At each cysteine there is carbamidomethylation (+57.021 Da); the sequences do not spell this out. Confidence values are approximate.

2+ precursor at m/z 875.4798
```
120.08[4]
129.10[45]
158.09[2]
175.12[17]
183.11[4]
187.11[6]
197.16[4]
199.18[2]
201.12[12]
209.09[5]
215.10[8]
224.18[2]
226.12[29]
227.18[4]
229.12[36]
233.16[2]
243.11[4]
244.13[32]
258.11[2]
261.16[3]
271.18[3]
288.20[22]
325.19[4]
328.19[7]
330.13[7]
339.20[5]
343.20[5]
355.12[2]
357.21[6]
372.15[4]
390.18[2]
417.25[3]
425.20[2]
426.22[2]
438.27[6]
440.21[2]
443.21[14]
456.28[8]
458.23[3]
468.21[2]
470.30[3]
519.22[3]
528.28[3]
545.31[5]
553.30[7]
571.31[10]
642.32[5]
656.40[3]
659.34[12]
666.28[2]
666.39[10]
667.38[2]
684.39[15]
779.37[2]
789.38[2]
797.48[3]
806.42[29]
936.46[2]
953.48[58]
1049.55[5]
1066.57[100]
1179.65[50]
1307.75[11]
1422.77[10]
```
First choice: IDVDKILFFNQEIR [almost certain]
Precursor mass error: -0.6 ppm
Bonds covered: 12 of 13
Peak identities:
y1+	175.12
y2+	288.20
y3+	417.25
y4+	545.31
y5+	659.34
y6+	806.42
y7+	953.48
y8+	1066.57
y9+	1179.65
y10+	1307.75
y11+	1422.77
b2+	229.12
b3+	328.19
b4+	443.21
b5+	571.31
b6+	684.39
b7+	797.48
y1-NH3+	158.09
y2-NH3+	271.18
y4-NH3+	528.28
y5-NH3+	642.32
y6-NH3+	789.38
y7-NH3+	936.46
y8-NH3+	1049.55
b4-H2O+	425.20
b5-H2O+	553.30
b6-H2O+	666.39
a2+	201.12
a6+	656.40
int. DV-CO	187.11
int. IL-CO	199.18
int. DV	215.10
int. IL	227.18
int. LF-CO	233.16
int. NQ	243.11
int. DK	244.13
int. QE	258.11
int. LF	261.16
int. DVD	330.13
int. VDK	343.20
int. DKI	357.21
int. NQE	372.15
int. FNQ	390.18
int. VDKI	456.28
int. DVDK	458.23
int. DKIL	470.30
int. FNQE	519.22
F immonium	120.08

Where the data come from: The sample: run type: standard. Frag. method: HCD. Sample: chemically synthesised peptides.